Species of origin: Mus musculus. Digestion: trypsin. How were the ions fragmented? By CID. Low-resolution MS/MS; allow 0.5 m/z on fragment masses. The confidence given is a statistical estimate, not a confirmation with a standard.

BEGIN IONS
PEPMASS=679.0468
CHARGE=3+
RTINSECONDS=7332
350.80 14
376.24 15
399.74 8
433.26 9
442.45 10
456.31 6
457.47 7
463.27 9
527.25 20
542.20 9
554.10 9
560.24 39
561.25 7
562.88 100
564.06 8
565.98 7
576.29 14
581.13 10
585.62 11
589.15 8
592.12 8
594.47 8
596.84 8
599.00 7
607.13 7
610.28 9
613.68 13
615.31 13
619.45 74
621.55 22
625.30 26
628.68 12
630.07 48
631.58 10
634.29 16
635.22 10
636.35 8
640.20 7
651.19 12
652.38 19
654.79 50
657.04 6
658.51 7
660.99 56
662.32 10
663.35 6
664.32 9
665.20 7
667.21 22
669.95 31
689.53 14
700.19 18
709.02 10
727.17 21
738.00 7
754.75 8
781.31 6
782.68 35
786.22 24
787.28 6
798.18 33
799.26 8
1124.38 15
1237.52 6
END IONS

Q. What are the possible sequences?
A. {"(tmt)-SGTTPLPLGAIAS(ph)PSK(tmt)": "high, 99%"}

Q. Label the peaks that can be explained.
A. y1 376.24; y2 463.27; y3 560.24; y4 727.17; y5 798.18; y5^2 399.74; y6^2 456.31; y10^2 625.30; b6 786.22; b9^2 527.25; b10 1124.38; b10^2 562.88; b11 1237.52; b11^2 619.45; b12^2 654.79; y3-18 542.20; y5-98 700.19; y5-98^2 350.80; y14-98^2 782.68; b11-18^2 610.28; b13-98^2 689.53; b14-98^2 738.00; b4 or y10-98^2 576.29; y3 13C 561.25; b6 13C 787.28; y5 13C 799.26